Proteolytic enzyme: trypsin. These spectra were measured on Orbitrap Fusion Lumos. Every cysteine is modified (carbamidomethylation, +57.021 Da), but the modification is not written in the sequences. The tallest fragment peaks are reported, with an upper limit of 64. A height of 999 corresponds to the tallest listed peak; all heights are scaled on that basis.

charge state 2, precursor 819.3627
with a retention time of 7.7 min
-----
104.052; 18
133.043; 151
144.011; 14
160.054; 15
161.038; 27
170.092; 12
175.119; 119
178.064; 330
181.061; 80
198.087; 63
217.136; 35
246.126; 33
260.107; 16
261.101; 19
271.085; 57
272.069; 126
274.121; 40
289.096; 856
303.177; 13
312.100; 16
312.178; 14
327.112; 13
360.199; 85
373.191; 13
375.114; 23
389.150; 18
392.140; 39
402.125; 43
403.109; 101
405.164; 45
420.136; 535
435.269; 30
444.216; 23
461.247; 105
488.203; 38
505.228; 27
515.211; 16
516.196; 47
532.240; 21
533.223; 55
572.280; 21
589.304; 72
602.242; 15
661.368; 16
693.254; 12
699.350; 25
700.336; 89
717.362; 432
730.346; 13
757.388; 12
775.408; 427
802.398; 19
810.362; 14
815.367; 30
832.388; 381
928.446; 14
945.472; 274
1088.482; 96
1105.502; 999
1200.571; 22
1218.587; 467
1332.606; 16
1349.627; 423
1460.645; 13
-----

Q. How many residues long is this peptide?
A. 13 residues in total.

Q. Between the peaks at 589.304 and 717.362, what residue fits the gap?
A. It works out to 128.058, which fits glutamine (Q) (residue mass 128.059).

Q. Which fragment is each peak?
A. 175.119 (y1 +R), 303.177 (y2 +Q), 360.199 (y3 +G), 461.247 (y4 +T), 589.304 (y5 +Q), 717.362 (y6 +Q), 832.388 (y7 +D), 945.472 (y8 +I), 1105.502 (y9 +C), 1218.587 (y10 +I), 1349.627 (y11 +M), 289.096 (b2 +CQ), 420.136 (b3 +M), 533.223 (b4 +I), 693.254 (b5 +C), 444.216 (y4-NH3), 572.280 (y5-NH3), 699.350 (y6-H2O), 700.336 (y6-NH3), 815.367 (y7-NH3), 928.446 (y8-NH3), 1088.482 (y9-NH3), 1200.571 (y10-H2O), 1332.606 (y11-NH3), 730.346 (y12-H2O++), 271.085 (b2-H2O), 272.069 (b2-NH3), 402.125 (b3-H2O), 403.109 (b3-NH3), 515.211 (b4-H2O), 516.196 (b4-NH3), 133.043 (a1), 261.101 (a2), 392.140 (a3), 505.228 (a4), 810.362 (parent-H2O++), 246.126 (int(IC-CO)), 260.107 (int(QM)), 274.121 (int(IC)), 373.191 (int(QMI)), 389.150 (int(CID)), 405.164 (int(MIC)), 104.052 (immonium M)

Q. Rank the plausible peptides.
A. CQMICIDQQTGQR 99%

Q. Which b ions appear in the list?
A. b2, b3, b4 and b5.

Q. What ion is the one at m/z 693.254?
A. The signal at m/z 693.254 is annotated b5: the first 5 residues (CQMIC), charge 1+.

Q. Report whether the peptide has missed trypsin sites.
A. None present.

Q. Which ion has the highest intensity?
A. It is y9 at m/z 1105.502: the last 9 residues (CIDQQTGQR), charge 1+.